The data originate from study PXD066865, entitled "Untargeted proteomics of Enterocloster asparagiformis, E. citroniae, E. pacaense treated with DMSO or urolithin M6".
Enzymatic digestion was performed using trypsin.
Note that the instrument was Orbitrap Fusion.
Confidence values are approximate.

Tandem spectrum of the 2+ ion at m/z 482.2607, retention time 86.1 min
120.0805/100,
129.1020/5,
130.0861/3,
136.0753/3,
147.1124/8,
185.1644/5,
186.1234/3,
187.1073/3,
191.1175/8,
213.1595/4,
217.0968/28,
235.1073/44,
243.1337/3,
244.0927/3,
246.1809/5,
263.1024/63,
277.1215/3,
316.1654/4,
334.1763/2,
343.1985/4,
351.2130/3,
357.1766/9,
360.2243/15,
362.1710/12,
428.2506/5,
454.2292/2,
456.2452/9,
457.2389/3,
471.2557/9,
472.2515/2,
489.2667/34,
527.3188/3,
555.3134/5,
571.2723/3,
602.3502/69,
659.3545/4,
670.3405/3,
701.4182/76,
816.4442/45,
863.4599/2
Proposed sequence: FDVLENVK (prob. 0.99)
Modifications: none | Elemental formula: C44H70N10O14 | Error: -0.5 ppm | Cleavages seen: 7 of 7 | From protein: Class II fructose-1,6-bisphosphate aldolase (fba, A0ABV1D1U6) | Residues: 189-196 | Species: Enterocloster hominis | Precursor neutral mass: 962.507 Da | Order not shown by the fragments: none
Fragment ions: 147.1124 y1; 246.1809 y2; 360.2243 y3; 489.2667 y4; 602.3502 y5; 701.4182 y6; 351.2130 y6 2+; 816.4442 y7; 263.1024 b2; 362.1710 b3; 129.1020 y1-H2O; 130.0861 y1-NH3; 343.1985 y3-NH3; 471.2557 y4-H2O; 235.1073 a2; 334.1763 a3; 185.1644 VL-CO internal; 213.1595 VL internal; 243.1337 LE internal; 244.0927 EN internal; 357.1766 LEN internal; 456.2452 VLEN internal; 120.0805 immonium F